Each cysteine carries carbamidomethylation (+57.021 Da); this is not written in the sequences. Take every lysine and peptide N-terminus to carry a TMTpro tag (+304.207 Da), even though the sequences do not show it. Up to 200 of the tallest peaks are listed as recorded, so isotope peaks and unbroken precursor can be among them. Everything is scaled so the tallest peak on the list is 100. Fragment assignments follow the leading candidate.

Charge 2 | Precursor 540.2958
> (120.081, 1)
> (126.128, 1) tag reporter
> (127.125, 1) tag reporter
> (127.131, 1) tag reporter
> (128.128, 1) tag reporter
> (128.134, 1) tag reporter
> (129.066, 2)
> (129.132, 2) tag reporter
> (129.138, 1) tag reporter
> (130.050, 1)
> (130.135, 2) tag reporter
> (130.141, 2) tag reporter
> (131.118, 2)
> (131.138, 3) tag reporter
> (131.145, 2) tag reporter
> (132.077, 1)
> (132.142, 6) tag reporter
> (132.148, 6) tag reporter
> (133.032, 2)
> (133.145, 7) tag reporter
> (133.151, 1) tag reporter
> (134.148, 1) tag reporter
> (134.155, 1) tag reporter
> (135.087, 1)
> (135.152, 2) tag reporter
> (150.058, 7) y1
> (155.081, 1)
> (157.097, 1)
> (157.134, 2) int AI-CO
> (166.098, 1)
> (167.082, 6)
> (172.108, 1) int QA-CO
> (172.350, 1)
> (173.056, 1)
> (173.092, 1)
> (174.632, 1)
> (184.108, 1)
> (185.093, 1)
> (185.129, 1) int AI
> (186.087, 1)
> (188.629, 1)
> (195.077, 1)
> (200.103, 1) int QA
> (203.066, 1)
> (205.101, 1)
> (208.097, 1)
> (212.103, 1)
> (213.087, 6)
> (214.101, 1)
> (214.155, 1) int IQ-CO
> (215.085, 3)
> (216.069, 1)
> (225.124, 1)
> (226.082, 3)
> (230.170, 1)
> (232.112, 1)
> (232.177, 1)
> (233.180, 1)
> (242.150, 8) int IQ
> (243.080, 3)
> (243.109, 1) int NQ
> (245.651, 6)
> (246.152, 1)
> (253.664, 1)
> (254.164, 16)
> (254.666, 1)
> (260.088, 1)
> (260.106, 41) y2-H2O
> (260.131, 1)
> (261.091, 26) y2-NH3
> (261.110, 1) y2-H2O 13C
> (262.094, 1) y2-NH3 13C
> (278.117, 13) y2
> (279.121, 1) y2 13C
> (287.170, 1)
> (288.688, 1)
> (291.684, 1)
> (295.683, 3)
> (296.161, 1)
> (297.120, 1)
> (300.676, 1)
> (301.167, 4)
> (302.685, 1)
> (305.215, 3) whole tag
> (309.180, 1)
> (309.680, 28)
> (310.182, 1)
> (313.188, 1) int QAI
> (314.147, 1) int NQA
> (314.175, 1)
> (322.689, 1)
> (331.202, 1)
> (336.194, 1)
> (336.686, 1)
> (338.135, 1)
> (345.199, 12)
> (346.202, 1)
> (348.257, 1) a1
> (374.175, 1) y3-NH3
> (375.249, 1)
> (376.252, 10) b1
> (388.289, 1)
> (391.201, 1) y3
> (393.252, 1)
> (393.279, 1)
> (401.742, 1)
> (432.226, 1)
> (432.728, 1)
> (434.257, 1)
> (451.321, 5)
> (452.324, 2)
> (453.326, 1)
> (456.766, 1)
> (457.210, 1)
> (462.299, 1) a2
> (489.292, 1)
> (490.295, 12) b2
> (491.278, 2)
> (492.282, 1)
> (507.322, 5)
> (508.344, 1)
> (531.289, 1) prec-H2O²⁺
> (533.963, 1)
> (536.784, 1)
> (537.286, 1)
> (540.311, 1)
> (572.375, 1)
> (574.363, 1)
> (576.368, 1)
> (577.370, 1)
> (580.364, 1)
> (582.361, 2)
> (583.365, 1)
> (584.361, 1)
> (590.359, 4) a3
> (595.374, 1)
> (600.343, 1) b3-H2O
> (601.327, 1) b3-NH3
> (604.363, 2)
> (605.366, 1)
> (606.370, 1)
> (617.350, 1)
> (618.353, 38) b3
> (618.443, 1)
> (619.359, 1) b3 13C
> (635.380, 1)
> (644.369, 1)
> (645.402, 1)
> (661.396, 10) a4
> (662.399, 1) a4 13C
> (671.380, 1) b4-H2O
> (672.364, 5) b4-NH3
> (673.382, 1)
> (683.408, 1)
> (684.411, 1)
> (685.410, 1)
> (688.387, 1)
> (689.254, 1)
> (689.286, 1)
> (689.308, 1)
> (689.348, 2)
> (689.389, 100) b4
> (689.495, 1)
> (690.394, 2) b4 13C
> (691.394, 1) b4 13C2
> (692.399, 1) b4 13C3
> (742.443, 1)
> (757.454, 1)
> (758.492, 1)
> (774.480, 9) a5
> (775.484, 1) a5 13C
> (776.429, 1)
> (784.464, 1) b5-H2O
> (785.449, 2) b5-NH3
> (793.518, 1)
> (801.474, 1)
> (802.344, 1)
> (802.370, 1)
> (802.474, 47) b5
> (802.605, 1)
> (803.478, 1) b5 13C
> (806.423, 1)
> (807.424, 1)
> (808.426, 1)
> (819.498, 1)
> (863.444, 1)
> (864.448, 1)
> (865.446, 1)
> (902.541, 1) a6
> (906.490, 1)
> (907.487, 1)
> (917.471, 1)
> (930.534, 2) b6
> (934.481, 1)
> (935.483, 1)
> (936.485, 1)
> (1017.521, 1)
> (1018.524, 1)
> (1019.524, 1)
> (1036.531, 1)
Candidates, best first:
#1 ANQAIQM (prob. 99%)
Mods: only the fixed ones; Chemical formula: C39[13C]7H79N11[15N]2O14S; Precursor error: +0.4 ppm; Bonds covered: 6 of 6; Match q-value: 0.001; Measured neutral mass: 1078.577 Da; Termini: one end was not made by the enzyme

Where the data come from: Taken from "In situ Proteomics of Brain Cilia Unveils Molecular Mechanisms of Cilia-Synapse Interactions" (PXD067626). Sample origin: Mus musculus. Proximity biotinylation with an Arl13b-TurboID knock-in mouse was used to map the proteome of primary cilia in brain and compare it with kidney cilia. Streptavidin-enriched biotinylated proteins from TurboID and control tissues were quantified by multiplexed TMTpro proteomics after high-pH fractionation. Conditions of this sample: extract: streptavidin-enriched biotinylated proteins; fraction: fraction 4. Proteolysis: trypsin. The fragmentation method was HCD.